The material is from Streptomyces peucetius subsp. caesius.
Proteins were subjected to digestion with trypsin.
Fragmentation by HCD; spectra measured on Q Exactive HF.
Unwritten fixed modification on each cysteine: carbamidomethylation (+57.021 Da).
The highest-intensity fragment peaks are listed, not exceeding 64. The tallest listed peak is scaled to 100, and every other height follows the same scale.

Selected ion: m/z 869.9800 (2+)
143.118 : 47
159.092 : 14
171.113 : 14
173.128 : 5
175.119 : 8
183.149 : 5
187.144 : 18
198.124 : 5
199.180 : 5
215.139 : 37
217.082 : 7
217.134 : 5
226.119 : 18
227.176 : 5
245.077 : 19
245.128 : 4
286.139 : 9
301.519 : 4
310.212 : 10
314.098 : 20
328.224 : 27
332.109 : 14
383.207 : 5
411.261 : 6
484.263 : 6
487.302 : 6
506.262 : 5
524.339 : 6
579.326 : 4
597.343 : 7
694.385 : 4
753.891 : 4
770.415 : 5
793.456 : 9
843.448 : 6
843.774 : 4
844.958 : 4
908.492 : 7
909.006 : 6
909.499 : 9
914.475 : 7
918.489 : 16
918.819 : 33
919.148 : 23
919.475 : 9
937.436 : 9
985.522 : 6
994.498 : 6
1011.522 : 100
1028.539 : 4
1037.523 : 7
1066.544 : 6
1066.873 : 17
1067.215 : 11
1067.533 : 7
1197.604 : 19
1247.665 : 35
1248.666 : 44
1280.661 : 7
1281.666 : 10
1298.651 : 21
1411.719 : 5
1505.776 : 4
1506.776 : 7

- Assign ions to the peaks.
  175.12 -> y1; 487.30 -> y4; 770.42 -> y7; 914.48 -> y9; 1011.52 -> y10; 506.26 -> y10(2+); 1197.60 -> y11; 1298.65 -> y12; 215.14 -> b2; 328.22 -> b3; 994.50 -> y10-NH3; 310.21 -> b3-H2O; 187.14 -> a2; 159.09 -> imm(W)

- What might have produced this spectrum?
  1. TLLITWPGSGPENVVR (prob. 0.99)

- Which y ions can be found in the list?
  y1, y4, y7, y9, y10, y11 and y12.

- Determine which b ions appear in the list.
  b2 and b3.

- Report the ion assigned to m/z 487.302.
  The peak at m/z 487.302 is the ion y4, which here means the last 4 residues (NVVR), charge 1+.